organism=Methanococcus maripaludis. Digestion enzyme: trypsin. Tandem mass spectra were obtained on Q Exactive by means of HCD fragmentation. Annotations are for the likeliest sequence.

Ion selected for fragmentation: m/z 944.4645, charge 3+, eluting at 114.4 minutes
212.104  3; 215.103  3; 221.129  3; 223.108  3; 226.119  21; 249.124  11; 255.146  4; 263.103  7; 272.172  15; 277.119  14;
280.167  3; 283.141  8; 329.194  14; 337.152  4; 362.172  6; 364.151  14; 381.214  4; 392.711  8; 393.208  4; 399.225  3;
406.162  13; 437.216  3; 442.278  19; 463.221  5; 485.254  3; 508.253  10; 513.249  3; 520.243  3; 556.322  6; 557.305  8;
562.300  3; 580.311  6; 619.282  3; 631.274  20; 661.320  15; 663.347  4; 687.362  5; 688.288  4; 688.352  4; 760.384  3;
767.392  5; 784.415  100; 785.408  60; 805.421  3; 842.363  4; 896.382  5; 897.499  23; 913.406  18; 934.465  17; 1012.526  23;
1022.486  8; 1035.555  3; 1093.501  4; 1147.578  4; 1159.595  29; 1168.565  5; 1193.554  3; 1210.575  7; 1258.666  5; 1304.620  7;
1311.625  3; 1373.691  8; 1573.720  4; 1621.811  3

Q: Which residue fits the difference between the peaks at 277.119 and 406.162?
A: The residue mass of glutamate (E) is 129.043, which matches the gap of 129.043.

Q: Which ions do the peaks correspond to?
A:
y2 +PR 272.172
y4 +GL 442.278
y5 +N 556.322
y6 +M 687.362
y7 +P 784.415
y7++ 392.711
y8 +I 897.499
y9 +D 1012.526
y10 +F 1159.595
y11 +V 1258.666
y12 +D 1373.691
y14 +TF 1621.811
b2 +FE 277.119
b3 +E 406.162
b5 +PQ 631.274
b7 +PN 842.363
b8 +A 913.406
b11 +PTV 1210.575
b12 +T 1311.625
b14 +FD 1573.720
y2-NH3 255.146
y7-NH3 767.392
b8-NH3 896.382
b10-H2O 1093.501
b11-NH3 1193.554
a2 249.124
internal PN 212.104
internal DV 215.103
internal PQ 226.119
internal FD 263.103
internal PNA 283.141
internal FDV 362.172
internal TFD 364.151
internal PTVT 399.225
internal PQPN 437.216
internal VTFD 463.221
internal PQPNA 508.253
internal PMNGL 513.249
internal PNAPTV 580.311
internal PTVTFD 661.320

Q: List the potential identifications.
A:
1. FEEPQPNAPTVTFDVFDIPMNGLPR - firm, 99%

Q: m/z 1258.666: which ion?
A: The peak at m/z 1258.666 belongs to y11, i.e. the last 11 residues (VFDIPMNGLPR), charge 1+.

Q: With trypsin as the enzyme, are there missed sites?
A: There are none.

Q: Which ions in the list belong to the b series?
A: b2, b3, b5, b7, b8, b11, b12 and b14.